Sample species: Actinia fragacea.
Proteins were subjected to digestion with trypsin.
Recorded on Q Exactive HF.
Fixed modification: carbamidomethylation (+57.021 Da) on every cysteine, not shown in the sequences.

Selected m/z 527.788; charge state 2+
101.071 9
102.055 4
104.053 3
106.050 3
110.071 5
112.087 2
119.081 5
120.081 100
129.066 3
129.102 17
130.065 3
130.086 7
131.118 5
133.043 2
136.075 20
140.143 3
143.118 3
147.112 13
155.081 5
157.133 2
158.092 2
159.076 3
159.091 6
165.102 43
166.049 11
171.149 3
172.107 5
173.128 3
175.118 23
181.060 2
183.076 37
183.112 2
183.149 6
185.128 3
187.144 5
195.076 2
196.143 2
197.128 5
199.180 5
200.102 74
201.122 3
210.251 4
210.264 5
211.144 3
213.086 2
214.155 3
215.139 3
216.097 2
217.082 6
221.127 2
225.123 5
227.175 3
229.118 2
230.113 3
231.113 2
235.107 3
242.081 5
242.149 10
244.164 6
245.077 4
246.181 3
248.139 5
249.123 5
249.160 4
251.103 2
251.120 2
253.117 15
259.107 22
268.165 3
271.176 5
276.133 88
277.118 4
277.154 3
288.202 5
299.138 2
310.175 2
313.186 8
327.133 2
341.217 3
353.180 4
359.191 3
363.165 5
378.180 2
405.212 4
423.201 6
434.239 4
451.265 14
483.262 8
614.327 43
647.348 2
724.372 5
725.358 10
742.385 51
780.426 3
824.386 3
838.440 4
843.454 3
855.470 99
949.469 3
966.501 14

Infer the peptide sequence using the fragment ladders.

Charge 2+ and m/z 527.788 put the neutral mass of the precursor at 1053.561 Da.

Starting from water plus a proton (19.018), the y series reads from the C-terminus:
y1 175.118: +156.100 = R
y2 288.202: +113.084 = L/I
y3 451.265: +163.063 = Y
y4 614.327: +163.062 = Y
y5 742.385: +128.058 = Q
y6 855.470: +113.085 = L/I
Last y ion to MH+: 199.10 = a gap consistent with A + Q

The b-ion series, read from the N-terminus, with a start of 1.007 (one proton):
b2 200.102: +199.095 = a gap consistent with A + Q
b3 313.186: +113.084 = L/I

Partial sequence: [199.095]LQYYLR. I and L are not distinguished.

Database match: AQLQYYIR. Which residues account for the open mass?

The gap of 199.095 is AQ, calculated 199.096.
Whole peptide: calculated 1053.561 Da, measured 1053.561.

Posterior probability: 0.99
Peak labels:
* 855.470 = y6
* 200.102 = b2
* 742.385 = y5
* 614.327 = y4
* 183.076 = b2-NH3
* 175.118 = y1
* 136.075 = imm(Y)
* 451.265 = y3
* 966.501 = y7-NH3
* 242.149 = int QL
* 725.358 = y5-NH3
* 101.071 = imm(Q)
* 313.186 = b3
* 288.202 = y2
* 271.176 = y2-NH3
* 172.107 = a2
* 434.239 = y3-NH3
* 405.212 = int LQY
* 249.160 = int YI-CO
* 838.440 = y6-NH3
* 277.154 = int YI
* 214.155 = int QL-CO
* 327.133 = int YY
* 299.138 = int YY-CO
* 158.092 = y1-NH3
* 112.087 = imm(R-NH3)